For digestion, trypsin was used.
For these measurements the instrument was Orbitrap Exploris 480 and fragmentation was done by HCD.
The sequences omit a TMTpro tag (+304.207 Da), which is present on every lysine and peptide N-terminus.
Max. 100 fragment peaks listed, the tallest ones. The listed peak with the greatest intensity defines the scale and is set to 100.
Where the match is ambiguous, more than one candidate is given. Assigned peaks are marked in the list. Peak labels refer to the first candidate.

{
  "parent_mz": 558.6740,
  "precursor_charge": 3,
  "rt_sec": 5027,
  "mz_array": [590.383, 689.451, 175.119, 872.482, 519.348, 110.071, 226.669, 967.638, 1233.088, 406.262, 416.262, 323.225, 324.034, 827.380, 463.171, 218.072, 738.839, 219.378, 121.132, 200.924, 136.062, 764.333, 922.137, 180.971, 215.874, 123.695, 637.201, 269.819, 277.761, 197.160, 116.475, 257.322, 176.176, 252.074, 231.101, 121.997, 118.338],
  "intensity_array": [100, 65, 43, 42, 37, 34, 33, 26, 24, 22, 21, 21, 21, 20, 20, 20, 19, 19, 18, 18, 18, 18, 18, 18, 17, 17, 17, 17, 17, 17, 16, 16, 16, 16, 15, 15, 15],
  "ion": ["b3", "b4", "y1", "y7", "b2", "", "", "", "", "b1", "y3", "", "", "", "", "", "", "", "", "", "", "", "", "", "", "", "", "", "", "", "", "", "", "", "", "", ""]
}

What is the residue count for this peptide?
Residues: 12.

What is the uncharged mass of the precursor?
Evaluating 3 × (m/z − 1.00728) gives 1673.000 Da.

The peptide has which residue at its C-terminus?
That is arginine (R).

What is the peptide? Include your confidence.
TIAVLLDDILQR - very strong, 99%

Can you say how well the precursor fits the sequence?
Against the calculated m/z of 558.6755, the error is -2.8 ppm.

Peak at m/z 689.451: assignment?
m/z 689.451 is due to b4, that is, the first 4 residues (TIAV), charge 1+.